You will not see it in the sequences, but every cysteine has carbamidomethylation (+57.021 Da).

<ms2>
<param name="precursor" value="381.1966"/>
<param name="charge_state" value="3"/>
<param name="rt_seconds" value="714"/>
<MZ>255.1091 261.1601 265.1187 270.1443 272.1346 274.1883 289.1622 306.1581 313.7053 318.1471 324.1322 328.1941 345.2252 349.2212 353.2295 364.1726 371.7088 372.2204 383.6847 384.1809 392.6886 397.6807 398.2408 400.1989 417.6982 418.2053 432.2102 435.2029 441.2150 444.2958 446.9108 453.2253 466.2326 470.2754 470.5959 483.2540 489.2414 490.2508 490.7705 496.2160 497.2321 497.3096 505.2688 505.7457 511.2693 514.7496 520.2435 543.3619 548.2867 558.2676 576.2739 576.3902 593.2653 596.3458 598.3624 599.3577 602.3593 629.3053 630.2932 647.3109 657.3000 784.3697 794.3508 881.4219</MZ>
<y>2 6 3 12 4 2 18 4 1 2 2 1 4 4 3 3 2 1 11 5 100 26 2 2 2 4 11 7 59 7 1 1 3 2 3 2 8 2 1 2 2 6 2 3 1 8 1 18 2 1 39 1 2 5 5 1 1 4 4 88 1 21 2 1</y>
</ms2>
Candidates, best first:
  LFPHASAENR	0.99
Modified residues: none
Molecular formula: C50H76N16O15
Monoisotopic mass: 1140.5676 Da
Mass error: +0.3 ppm
Explained intensity: 71%
Bonds covered: 8 of 9
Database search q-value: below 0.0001
Source protein: Restriction/modification enzyme (MXAN_1808, Q1DBB9)
Location: 1361-1370
Assigned peaks: y2+ at 289.1622 | y3+ at 418.2053 | y4+ at 489.2414 | y5+ at 576.2739 | y6+ at 647.3109 | y7+ at 784.3697 | y7++ at 392.6886 | y8+ at 881.4219 | y8++ at 441.2150 | y9++ at 514.7496 | b2+ at 261.1601 | y2-NH3+ at 272.1346 | y5-H2O+ at 558.2676 | y6-H2O+ at 629.3053 | y7-H2O++ at 383.6847 | y8-H2O++ at 432.2102 | y9-H2O++ at 505.7457 | PHA internal at 306.1581 | FPHA internal at 453.2253 | PHASAE internal at 593.2653

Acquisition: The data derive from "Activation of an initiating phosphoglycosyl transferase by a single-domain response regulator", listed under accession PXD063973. This one is from Myxococcus xanthus DK 1622. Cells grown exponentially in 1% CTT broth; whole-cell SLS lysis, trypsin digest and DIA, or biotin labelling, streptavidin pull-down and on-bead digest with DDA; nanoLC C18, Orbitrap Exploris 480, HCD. Sample details: strain: DK1622 background; material: cells. The protease here was trypsin. Mass spectrometer: Orbitrap Exploris 480. Fragmentation method: HCD.